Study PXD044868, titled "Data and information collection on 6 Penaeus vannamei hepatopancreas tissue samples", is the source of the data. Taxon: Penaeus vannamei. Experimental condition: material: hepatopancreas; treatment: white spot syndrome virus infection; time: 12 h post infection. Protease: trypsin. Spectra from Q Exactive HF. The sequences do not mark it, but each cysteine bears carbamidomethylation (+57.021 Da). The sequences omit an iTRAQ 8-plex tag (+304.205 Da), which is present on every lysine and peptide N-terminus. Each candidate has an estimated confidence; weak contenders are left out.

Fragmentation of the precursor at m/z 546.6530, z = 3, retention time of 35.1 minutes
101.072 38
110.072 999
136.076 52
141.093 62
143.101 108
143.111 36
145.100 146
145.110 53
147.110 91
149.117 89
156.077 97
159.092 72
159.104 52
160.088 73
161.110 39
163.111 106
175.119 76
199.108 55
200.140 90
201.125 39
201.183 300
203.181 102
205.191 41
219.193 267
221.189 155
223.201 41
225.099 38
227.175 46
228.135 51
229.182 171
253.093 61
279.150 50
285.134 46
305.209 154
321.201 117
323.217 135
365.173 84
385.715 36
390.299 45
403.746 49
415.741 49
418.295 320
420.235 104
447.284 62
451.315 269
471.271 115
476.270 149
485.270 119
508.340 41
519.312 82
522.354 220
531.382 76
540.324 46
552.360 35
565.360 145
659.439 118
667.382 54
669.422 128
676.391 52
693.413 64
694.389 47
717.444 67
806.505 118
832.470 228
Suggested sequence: LIADDHFAK
Confidence: 99%
Elemental formula: C61[13C]14H120N18[15N]2O20
Calculated mass: 1636.9398 Da
Mass error: -1.6 ppm
Intensity explained: 40%
Measured neutral mass: 1636.937 Da
Fragment ions: 110.072 (H immonium), 305.209 (tag ion), 390.299 (a1), 403.746 (y4++), 418.295 (b1), 451.315 (y1), 476.270 (b6-H2O++), 485.270 (b6++), 522.354 (y2), 531.382 (b2), 669.422 (y3), 717.444 (b4), 832.470 (b5)